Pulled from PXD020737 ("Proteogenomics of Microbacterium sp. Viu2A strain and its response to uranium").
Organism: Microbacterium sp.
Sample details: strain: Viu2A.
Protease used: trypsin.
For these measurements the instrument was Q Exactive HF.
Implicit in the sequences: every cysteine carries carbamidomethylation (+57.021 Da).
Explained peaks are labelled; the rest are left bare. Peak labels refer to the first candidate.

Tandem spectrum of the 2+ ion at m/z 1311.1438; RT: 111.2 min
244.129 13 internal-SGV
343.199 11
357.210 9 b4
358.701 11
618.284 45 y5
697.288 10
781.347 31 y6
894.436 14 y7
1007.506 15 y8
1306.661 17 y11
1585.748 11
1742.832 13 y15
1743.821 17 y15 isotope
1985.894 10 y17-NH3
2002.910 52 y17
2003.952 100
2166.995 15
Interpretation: VLSGVYPYGTYDGEILLYGEEQR 90%
PTMs: none
Precursor mass error: +1.3 ppm
Cleavages seen: 8 of 22
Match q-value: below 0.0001